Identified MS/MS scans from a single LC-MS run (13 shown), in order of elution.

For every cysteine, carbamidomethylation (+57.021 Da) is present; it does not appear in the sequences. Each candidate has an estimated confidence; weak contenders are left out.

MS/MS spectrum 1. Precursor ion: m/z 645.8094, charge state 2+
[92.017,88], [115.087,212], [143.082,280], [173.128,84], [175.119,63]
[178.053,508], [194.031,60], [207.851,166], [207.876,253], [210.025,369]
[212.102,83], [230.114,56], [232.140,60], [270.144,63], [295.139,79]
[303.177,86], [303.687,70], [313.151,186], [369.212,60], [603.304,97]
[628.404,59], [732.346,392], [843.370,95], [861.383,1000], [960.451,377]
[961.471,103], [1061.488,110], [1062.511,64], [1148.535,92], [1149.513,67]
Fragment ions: 175.119 (y1 +R), 232.140 (y2 +G), 303.177 (y3 +A), 603.304 (y5 +NW), 732.346 (y6 +E), 861.383 (y7 +E), 960.451 (y8 +V), 1061.488 (y9 +T), 1148.535 (y10 +S), 143.082 (b2 +AA), 230.114 (b3 +S), 843.370 (y7-H2O), 212.102 (b3-H2O), 313.151 (b4-H2O), 115.087 (a2)
Rank 1: AASTVEENWAGR
P(correct): 99%
Monoisotopic mass: 1289.6000 Da; Backbone bonds with an ion: 9 of 11

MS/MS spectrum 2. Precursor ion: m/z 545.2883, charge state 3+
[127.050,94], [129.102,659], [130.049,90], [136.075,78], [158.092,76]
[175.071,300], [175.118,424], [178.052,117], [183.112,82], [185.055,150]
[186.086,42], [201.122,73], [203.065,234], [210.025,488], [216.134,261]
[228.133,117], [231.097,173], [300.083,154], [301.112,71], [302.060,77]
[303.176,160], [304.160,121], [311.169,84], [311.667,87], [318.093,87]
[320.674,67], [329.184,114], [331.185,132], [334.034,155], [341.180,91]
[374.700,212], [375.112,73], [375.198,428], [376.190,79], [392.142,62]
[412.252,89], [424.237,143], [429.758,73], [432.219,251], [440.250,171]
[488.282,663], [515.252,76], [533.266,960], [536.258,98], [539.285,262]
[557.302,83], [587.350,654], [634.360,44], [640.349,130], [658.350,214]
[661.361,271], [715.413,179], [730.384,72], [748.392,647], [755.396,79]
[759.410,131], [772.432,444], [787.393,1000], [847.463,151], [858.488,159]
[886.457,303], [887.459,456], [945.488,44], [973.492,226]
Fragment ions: 175.118 (y1 +R), 303.176 (y3 +AG), 432.219 (y4 +E), 533.266 (y5 +T), 661.361 (y6 +K), 331.185 (y6^2), 748.392 (y7 +S), 374.700 (y7^2), 847.463 (y8 +V), 424.237 (y8^2), 557.302 (b5), 658.350 (b6 +T), 787.393 (b7 +E), 886.457 (b8 +V), 973.492 (b9 +S), 158.092 (y1-NH3), 515.252 (y5-H2O), 320.674 (b6-H2O^2), 216.134 (internal-SK), 231.097 (internal-TE)
Rank 1: RLEGTTEVSKTEAGR
P(correct): 99%
Monoisotopic mass: 1632.8431 Da; Backbone bonds with an ion: 9 of 14

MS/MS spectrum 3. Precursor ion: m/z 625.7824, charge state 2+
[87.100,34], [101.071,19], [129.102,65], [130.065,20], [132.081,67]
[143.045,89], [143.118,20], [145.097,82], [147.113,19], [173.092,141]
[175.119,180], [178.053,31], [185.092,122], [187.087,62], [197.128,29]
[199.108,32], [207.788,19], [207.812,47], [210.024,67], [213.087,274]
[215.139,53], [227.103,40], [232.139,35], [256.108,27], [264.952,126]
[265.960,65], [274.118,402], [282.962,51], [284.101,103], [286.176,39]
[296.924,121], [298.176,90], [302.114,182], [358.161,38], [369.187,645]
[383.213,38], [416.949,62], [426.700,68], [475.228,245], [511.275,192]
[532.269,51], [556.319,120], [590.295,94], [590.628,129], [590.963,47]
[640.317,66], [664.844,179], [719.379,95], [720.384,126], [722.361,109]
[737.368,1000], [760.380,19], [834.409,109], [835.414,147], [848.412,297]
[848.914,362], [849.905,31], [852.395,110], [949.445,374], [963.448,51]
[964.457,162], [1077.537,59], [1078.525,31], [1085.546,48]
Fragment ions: 175.119 (y1 +R), 383.213 (y3 +AH), 511.275 (y5 +GA), 640.317 (y6 +E), 737.368 (y7 +P), 369.187 (y7^2), 852.395 (y8 +D), 426.700 (y8^2), 949.445 (y9 +P), 475.228 (y9^2), 302.114 (b2 +DW), 284.101 (b2-H2O), 274.118 (a2), 185.092 (internal-PD-CO), 199.108 (internal-PE-CO), 213.087 (internal-PD), 227.103 (internal-PE)
Rank 1: DWPDPEGAAHR
P(correct): 99%
Monoisotopic mass: 1249.5476 Da; Backbone bonds with an ion: 7 of 10
Likely also present: TAIEDYPVQGR (2+), giving 173.092 (b2), 232.139 (y2), 286.176 (b3), 556.319 (y5), 719.379 (y6), 834.409 (y7), 963.448 (y8)

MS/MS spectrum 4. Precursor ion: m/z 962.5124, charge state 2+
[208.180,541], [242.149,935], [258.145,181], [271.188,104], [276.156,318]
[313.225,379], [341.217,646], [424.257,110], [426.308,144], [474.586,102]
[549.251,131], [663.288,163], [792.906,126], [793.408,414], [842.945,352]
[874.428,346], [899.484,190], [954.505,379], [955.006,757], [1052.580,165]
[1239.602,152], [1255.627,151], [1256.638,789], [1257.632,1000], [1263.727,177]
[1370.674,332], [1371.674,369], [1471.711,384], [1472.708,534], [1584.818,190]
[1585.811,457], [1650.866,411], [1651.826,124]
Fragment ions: 276.156 (y2 +EK), 549.251 (y5 +SGE), 663.288 (y6 +N), 1255.627 (y11), 242.149 (b3 +AGL), 341.217 (b4 +V), 258.145 (y2-H2O), 313.225 (a4)
Rank 1: AGLVLTNPERPINSGEEK
P(correct): 90%
Monoisotopic mass: 1923.0062 Da; Backbone bonds with an ion: 6 of 17

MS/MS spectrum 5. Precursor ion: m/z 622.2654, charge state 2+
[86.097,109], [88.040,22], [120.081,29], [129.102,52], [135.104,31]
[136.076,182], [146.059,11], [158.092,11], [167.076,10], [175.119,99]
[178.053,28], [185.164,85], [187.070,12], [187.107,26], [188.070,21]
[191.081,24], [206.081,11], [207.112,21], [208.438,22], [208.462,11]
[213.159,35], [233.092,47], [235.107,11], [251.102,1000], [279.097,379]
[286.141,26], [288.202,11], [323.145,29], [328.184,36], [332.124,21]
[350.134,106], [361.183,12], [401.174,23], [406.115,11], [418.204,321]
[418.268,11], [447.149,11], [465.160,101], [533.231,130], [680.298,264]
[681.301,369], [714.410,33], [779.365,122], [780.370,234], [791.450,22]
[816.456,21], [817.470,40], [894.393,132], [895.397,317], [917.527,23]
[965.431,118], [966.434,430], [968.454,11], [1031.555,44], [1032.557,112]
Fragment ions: 175.119 (y1 +R), 361.183 (y3 +GE), 418.204 (y4 +G), 533.231 (y5 +D), 680.298 (y6 +F), 779.365 (y7 +V), 894.393 (y8 +D), 965.431 (y9 +A), 279.097 (b2 +DY), 350.134 (b3 +A), 465.160 (b4 +D), 158.092 (y1-NH3), 401.174 (y4-NH3), 332.124 (b3-H2O), 447.149 (b4-H2O), 88.040 (a1), 251.102 (a2), 187.070 (internal-AD), 207.112 (internal-YA-CO), 235.107 (internal-YA), 286.141 (internal-ADV), 120.081 (immonium F), 136.076 (immonium Y)
Rank 1: DYADVFDGGER
P(correct): 99%
Monoisotopic mass: 1242.5153 Da; Backbone bonds with an ion: 8 of 10

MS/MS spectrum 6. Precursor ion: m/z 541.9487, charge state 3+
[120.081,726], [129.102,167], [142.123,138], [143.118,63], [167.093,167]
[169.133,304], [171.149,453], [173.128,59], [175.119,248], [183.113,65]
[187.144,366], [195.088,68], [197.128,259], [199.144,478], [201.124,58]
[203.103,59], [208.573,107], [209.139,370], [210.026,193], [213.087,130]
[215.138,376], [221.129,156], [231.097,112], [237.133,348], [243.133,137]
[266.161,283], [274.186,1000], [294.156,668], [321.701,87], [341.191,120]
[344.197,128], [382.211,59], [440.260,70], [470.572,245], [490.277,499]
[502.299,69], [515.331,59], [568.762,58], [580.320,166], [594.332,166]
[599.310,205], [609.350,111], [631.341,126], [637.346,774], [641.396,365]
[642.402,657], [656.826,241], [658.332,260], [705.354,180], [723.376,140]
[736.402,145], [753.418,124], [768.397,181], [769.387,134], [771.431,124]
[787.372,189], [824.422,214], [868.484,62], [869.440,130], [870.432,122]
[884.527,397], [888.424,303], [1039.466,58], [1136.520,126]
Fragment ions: 175.119 (y1 +R), 274.186 (y2 +V), 502.299 (y4 +ID), 631.341 (y5 +E), 768.397 (y6 +H), 869.440 (y7 +T), 599.310 (y11^2), 656.826 (y12^2 +D), 705.354 (y13^2 +P), 470.572 (y13^3), 215.138 (b2 +LT), 197.128 (b2-H2O), 187.144 (a2)
Rank 1: LTPDGGTLTHEIDVR
P(correct): 99%
Monoisotopic mass: 1622.8264 Da; Backbone bonds with an ion: 9 of 14

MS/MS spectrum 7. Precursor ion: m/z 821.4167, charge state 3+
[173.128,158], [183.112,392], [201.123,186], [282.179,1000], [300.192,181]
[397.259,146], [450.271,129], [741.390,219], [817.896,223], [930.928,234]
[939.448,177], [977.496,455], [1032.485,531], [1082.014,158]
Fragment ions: 397.259 (y3 +HLK), 741.390 (y6 +SEQ), 817.896 (y14^2), 939.448 (y16^2 +QD), 1032.485 (y18^2 +SV), 1082.014 (y19^2 +V), 201.123 (b2 +VT), 300.192 (b3 +V), 930.928 (y16-NH3^2), 183.112 (b2-H2O), 282.179 (b3-H2O), 173.128 (a2)
Rank 1: VTVVSVQDWADDAVHVSEQHLK
P(correct): 90%
Monoisotopic mass: 2461.2238 Da; Backbone bonds with an ion: 7 of 21

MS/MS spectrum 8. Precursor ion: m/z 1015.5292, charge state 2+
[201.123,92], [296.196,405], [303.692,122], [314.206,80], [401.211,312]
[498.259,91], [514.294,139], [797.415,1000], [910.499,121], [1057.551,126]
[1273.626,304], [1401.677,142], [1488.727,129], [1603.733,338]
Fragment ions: 401.211 (y3 +PER), 514.294 (y4 +L), 797.415 (y7 +PGE), 910.499 (y8 +L), 1057.551 (y9 +F), 1273.626 (y11 +TD), 1401.677 (y13 +GA), 1488.727 (y14 +S), 1603.733 (y15 +D), 201.123 (b2 +VT), 314.206 (b3 +I), 296.196 (b3-H2O)
Rank 1: VTIIDSGATDFLPGELPER
P(correct): 99%
Monoisotopic mass: 2029.0368 Da; Backbone bonds with an ion: 11 of 18

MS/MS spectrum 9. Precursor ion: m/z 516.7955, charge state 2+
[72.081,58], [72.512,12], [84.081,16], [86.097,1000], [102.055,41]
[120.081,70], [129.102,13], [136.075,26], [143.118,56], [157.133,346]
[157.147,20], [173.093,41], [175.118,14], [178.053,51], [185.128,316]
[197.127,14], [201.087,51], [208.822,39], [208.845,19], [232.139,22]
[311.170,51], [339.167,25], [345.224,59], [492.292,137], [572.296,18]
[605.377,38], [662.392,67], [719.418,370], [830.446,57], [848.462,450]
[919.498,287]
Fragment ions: 232.139 (y2 +RG), 345.224 (y3 +L), 492.292 (y4 +F), 605.377 (y5 +L), 662.392 (y6 +G), 719.418 (y7 +G), 848.462 (y8 +E), 919.498 (y9 +A), 185.128 (b2 +IA), 830.446 (y8-H2O), 157.133 (a2), 173.093 (internal-AE-CO), 201.087 (internal-AE), 86.097 (immonium L/I), 102.055 (immonium E), 120.081 (immonium F)
Rank 1: IAEGGLFLRG
P(correct): 99%
Monoisotopic mass: 1031.5764 Da; Backbone bonds with an ion: 8 of 9

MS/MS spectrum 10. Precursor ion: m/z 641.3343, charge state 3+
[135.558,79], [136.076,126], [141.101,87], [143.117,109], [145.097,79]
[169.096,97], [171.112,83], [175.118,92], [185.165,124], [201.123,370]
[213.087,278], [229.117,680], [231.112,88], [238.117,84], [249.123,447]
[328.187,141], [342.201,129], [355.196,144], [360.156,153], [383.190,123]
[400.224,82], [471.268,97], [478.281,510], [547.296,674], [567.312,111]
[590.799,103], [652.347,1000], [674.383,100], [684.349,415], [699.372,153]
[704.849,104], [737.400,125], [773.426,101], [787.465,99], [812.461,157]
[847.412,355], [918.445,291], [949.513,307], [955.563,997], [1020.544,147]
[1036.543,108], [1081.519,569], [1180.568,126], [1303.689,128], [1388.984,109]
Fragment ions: 175.118 (y1 +R), 400.224 (y4 +GPA), 471.268 (y5 +A), 699.372 (y7 +DI), 812.461 (y8 +L), 949.513 (y9 +H), 1020.544 (y10 +A), 1303.689 (y12 +PW), 652.347 (y12^2), 737.400 (y14^2 +GL), 360.156 (b3-H2O), 249.123 (a2), 342.201 (internal-LDI)
Rank 1: EFTAGLPWAHLDIAGPAR
P(correct): 99%
Monoisotopic mass: 1920.9846 Da; Backbone bonds with an ion: 9 of 17

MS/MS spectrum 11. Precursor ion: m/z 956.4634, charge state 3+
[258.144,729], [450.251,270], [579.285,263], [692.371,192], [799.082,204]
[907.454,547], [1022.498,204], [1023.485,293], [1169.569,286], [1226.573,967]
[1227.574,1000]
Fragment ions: 450.251 (y4), 579.285 (y5 +E), 692.371 (y6 +I), 907.454 (y9 +GSA), 1022.498 (y10 +D), 1169.569 (y11 +F), 1226.573 (y12 +G), 258.144 (b3 +SVA), 1227.574 (y12 13C)
Rank 1: SVAVAPAELEGAFNDGIGFDGSAIEGFAR
P(correct): 90%
Monoisotopic mass: 2866.3774 Da; Backbone bonds with an ion: 8 of 28

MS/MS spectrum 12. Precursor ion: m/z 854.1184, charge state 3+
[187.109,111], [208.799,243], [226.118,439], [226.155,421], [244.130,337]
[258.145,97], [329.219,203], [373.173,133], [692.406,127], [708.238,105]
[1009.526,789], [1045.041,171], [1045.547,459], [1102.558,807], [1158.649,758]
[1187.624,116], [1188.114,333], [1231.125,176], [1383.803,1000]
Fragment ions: 1158.649 (y10), 1383.803 (y12 +PK), 692.406 (y12^2), 1009.526 (y18^2), 1045.041 (y19^2 +A), 1102.558 (y20^2 +D), 1187.624 (y22^2 +GL), 1231.125 (y23^2 +S), 187.109 (b2 +VS), 244.130 (b3 +G), 226.118 (b3-H2O), 226.155 (internal-PK), 258.145 (internal-SGL), 373.173 (internal-SGLD)
Rank 1: VSGLDAGADDYLPKPFALEELLAR
P(correct): 90%
Monoisotopic mass: 2559.3221 Da; Backbone bonds with an ion: 8 of 23

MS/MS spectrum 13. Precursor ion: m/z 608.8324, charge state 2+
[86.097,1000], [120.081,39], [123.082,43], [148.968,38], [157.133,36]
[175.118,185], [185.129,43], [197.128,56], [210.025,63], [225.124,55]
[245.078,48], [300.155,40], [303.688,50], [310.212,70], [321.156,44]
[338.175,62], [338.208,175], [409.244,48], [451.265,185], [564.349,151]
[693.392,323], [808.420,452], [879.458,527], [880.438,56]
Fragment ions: 175.118 (y1 +R), 451.265 (y3 +LY), 564.349 (y4 +L), 693.392 (y5 +E), 808.420 (y6 +D), 879.458 (y7 +A), 225.124 (b2 +[Gln->pyro-Glu]-QL), 338.208 (b3 +I), 409.244 (b4 +A), 321.156 (y2-NH3), 197.128 (a2), 310.212 (a3), 157.133 (internal-IA-CO), 185.129 (internal-IA), 245.078 (internal-DE), 300.155 (internal-IAD), 86.097 (immonium L/I)
Rank 1: [Gln->pyro-Glu]-QLIADELLYR
P(correct): 99%
Monoisotopic mass: 1215.6499 Da; Backbone bonds with an ion: 7 of 9

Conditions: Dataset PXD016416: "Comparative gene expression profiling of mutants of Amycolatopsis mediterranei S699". The sample was taken from Amycolatopsis mediterranei S699. Peptides were produced with trypsin as the protease. What were the spectra measured on? Q Exactive.